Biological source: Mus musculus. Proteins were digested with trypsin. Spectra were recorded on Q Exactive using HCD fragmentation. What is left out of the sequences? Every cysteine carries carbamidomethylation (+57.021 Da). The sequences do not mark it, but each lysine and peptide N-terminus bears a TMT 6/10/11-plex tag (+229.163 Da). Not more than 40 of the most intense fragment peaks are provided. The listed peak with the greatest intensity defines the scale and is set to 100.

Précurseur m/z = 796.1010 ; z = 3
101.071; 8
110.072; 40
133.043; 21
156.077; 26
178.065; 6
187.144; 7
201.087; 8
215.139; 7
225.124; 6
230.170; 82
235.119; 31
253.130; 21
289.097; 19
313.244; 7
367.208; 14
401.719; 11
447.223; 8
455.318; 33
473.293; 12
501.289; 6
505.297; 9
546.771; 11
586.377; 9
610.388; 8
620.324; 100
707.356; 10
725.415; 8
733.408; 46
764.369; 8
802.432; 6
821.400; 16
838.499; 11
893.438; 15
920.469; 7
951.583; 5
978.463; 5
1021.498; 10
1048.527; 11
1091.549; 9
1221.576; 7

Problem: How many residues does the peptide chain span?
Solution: It contains 17 residues.

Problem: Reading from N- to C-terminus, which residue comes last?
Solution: Histidine (H).

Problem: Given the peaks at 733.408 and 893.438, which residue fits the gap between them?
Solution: The distance between the peaks is 160.030, which fits the residue mass of cysteine (C) with carbamidomethylation, 160.031.

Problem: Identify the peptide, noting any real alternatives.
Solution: FGADICQAELTIIDKPH (confidence 99%)

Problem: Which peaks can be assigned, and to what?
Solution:
- 620.324: b4
- 230.170: intact tag
- 733.408: b5
- 110.072: imm H
- 455.318: KP internal
- 235.119: y2-H2O
- 156.077: y1
- 253.130: y2
- 133.043: imm C(cam)
- 289.097: CQ internal
- 893.438: b6
- 473.293: DK internal
- 838.499: y5
- 1021.498: b7
- 505.297: b3
- 586.377: IDK internal
- 610.388: y3
- 101.071: imm Q
- 725.415: y4
- 201.087: AE internal
- 215.139: LT internal
- 187.144: LT-CO internal
- 1221.576: b9
- 951.583: y6

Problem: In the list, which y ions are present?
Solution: y1, y2, y3, y4, y5 and y6.

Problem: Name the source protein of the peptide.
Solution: Titin (Ttn, A2ASS6), residues 4517 to 4533.